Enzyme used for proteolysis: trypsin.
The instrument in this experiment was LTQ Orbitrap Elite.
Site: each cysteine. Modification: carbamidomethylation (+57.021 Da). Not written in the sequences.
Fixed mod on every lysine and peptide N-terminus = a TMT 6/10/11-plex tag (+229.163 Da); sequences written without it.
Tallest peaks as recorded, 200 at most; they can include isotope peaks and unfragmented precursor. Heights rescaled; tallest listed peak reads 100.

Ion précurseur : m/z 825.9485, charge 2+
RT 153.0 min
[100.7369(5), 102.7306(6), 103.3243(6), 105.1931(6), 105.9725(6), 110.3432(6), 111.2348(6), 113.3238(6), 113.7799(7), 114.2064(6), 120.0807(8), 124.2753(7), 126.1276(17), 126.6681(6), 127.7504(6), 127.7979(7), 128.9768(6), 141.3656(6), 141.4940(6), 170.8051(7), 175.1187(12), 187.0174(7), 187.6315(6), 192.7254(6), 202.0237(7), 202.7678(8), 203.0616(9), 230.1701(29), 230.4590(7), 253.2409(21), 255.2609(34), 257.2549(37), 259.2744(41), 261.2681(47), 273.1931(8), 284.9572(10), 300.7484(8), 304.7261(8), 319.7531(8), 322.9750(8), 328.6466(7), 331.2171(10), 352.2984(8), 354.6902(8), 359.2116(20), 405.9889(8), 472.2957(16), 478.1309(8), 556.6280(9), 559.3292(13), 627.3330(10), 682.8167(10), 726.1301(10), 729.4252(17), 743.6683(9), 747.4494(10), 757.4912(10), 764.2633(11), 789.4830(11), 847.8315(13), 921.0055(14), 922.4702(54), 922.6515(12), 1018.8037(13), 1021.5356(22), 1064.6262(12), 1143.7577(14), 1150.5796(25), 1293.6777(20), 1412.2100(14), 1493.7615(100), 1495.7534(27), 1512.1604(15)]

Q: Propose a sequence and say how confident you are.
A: ELSFTDVEIVNR
Reliability: 0.99
Lower-ranked matches: none found

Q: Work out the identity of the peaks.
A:
120.0807 Imm-F
126.1276 reporter ion
175.1187 y1
230.1701 whole tag
331.2171 a1
359.2116 b1
472.2957 b2
559.3292 b3
729.4252 y6
922.4702 b6
1021.5356 b7
1150.5796 b8

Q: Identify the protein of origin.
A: Metalloendopeptidase (MGAL_10B038792, A0A8B6CNH6), residues 289 to 300.

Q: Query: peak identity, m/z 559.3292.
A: m/z 559.3292, ion b3, the first 3 residues (ELS), charge 1+.